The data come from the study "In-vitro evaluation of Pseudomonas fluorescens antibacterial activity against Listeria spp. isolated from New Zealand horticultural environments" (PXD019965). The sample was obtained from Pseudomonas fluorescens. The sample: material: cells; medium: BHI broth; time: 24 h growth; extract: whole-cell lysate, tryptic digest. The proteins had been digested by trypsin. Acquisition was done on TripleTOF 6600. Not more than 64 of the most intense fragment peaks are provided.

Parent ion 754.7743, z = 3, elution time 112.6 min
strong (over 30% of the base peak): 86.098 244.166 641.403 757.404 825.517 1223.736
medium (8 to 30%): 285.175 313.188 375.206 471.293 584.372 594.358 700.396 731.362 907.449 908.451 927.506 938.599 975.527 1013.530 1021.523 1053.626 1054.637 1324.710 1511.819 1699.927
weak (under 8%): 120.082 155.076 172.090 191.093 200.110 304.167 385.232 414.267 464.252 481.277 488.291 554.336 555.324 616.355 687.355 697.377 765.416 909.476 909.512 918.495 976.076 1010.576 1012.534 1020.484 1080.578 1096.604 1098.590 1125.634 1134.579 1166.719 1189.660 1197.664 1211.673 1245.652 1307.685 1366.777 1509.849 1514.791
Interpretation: QAIPAISTGSLGLDIALGIGGLPK
Probability correct: 0.99
Formula: C102H176N26O31
Theoretical neutral mass: 2261.2995 Da
Neutral mass: 2261.301 Da
What each peak is: y9 825.517; y7 641.403; immonium L/I 86.098; y13 1223.736; y2 244.166; b3 313.188; b6 594.358; b14 1324.710; y5 471.293; y6 584.372; y11 1053.626; y10 938.599; y4 414.267; b8-NH3 765.416; b5 481.277; b10-NH3 909.476; b12 1096.604; y12 1166.719; b5-NH3 464.252; b14-NH3 1307.685